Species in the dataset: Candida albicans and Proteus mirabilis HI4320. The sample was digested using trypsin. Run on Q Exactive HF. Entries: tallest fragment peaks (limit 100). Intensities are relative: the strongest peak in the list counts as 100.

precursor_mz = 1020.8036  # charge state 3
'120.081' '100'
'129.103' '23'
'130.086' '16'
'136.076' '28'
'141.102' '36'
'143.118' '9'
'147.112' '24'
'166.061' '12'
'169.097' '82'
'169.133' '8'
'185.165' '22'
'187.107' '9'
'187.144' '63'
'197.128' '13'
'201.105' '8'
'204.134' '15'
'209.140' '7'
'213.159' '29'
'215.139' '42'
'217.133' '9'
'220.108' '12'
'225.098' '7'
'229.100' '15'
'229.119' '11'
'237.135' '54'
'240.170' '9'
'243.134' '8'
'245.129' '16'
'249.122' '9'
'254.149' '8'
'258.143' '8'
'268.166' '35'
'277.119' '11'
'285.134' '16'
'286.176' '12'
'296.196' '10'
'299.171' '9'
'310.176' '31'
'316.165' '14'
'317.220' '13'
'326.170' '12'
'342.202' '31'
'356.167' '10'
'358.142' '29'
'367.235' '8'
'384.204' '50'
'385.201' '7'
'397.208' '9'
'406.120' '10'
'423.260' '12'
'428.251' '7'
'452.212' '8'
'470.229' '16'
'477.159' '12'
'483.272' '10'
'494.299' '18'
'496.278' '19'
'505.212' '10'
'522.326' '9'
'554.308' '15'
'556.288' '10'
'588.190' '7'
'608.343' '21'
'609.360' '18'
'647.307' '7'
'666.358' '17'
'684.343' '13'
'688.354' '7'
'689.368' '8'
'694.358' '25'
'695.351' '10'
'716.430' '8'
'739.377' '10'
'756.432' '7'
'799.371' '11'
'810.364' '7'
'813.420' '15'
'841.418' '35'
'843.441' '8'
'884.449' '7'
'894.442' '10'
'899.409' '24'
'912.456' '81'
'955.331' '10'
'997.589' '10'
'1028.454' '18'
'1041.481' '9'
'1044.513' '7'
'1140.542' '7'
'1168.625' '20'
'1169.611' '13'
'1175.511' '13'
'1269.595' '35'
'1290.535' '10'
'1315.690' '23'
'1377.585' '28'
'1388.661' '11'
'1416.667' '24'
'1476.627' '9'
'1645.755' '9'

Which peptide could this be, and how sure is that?
  LDGASLHFAPMEFPAVSDFEC(+57.02)MNALYK | 99%

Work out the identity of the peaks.
147.11 is y(1); 310.18 is y(2); 423.26 is y(3); 494.30 is y(4); 608.34 is y(5); 739.38 is y(6); 899.41 is y(7); 1028.45 is y(8); 1175.51 is y(9); 1290.54 is y(10); 1377.59 is y(11); 1476.63 is y(12); 229.12 is b(2); 694.36 is b(7); 841.42 is b(8); 912.46 is b(9); 1140.54 is b(11); 1269.60 is b(12); 1416.67 is b(13); 129.10 is y(1)-H2O; 130.09 is y(1)-NH3; 894.44 is b(9)-H2O; 258.14 is a(3); 666.36 is a(7); 813.42 is a(8); 1388.66 is a(13); 268.17 is int(PAV); 299.17 is int(NAL); 316.17 is int(FAP); 358.14 is int(PME); 406.12 is int(C(+57.02)MN); 477.16 is int(C(+57.02)MNA); 505.21 is int(PMEF); 120.08 is imm(F); 136.08 is imm(Y)

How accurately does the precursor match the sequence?
That is an error of +0.7 ppm, since the calculated m/z is 1020.8029.